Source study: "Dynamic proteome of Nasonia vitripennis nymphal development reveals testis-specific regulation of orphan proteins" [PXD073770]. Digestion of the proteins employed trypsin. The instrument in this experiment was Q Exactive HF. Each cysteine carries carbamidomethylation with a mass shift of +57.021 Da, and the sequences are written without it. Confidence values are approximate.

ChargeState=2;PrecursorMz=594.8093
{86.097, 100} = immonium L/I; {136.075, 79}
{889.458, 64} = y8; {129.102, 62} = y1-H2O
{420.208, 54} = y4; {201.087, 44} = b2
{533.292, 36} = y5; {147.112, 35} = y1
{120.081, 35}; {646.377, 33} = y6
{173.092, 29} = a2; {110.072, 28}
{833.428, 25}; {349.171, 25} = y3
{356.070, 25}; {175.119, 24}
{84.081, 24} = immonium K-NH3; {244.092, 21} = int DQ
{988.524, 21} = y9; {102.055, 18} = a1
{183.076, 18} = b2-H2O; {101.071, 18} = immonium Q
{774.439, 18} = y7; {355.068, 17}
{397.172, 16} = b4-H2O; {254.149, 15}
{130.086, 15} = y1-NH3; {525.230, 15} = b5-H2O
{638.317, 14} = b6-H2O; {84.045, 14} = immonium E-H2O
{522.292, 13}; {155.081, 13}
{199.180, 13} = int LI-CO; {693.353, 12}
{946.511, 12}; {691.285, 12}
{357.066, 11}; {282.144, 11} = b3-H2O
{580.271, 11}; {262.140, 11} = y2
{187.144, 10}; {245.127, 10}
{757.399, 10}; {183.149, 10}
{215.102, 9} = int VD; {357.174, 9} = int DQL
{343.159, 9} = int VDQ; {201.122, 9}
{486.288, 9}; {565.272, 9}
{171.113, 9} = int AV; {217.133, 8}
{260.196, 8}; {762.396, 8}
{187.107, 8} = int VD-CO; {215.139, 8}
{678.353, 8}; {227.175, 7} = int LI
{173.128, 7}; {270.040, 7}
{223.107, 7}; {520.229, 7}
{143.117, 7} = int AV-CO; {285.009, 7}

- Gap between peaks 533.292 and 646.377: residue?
  They sit 113.085 apart, and that matches leucine or isoleucine (L/I) (residue mass 113.084).

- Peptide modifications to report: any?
  No.

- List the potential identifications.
  EAVDQLIASDK, 0.99

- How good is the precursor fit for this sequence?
  By calculation the m/z is 594.8090, which means an error of +0.6 ppm.

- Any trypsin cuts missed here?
  No.

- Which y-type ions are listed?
  y1, y2, y3, y4, y5, y6, y7, y8 and y9.

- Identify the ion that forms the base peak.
  It is immonium L/I at m/z 86.097: the immonium ion of leucine or isoleucine.